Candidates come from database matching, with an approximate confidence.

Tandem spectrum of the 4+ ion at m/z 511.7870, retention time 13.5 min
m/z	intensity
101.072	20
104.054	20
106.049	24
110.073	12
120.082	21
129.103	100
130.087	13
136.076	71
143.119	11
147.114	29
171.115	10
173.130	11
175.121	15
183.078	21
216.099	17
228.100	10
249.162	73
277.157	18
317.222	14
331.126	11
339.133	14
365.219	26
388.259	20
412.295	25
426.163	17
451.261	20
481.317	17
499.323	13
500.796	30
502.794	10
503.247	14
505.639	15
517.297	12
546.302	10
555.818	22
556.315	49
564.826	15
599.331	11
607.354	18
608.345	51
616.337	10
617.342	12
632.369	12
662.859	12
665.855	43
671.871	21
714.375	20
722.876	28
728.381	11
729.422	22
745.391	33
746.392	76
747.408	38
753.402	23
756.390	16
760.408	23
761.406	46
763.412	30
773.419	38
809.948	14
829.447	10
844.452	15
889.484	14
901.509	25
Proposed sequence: KLGLSTNDSQVKQQEAGLK 0.99
Formula: C86H150N26O31 | Calculated mass: 2043.0960 Da | Precursor mass error: +11.2 ppm | Matched intensity: 41% | Bonds covered: 13 of 18 | Neutral mass: 2043.119 Da | Stretches of unproven order: K1-L4, G17-L18
What each peak is: imm Q 101.072, y1-H2O 129.103, y1-NH3 130.087, y1 147.114, y3 317.222, internal TND 331.126, y4 388.259, b4 412.295, y8++ 451.261, b5-H2O 481.317, b5 499.323, y9++ 500.796, y5 517.297, y10-H2O++ 555.818, y10-NH3++ 556.315, y10++ 564.826, y11-H2O++ 599.331, y11++ 608.345, y12++ 665.855, y13++ 722.876, y7-NH3 756.390, y7 773.419, b8 829.447, y8 901.509

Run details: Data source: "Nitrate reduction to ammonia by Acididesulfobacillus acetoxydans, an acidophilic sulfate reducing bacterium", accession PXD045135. Sample source (organism): Acididesulfobacillus acetoxydans. Sample details: strain: DSM 29876; material: cells; medium: anoxic basal medium with glycerol and yeast extract; time: mid-exponential phase; treatment: sulfate as electron acceptor (20 mM sulfate). Protein cleavage by trypsin. Spectra from Orbitrap Exploris 480, fragmentation method HCD.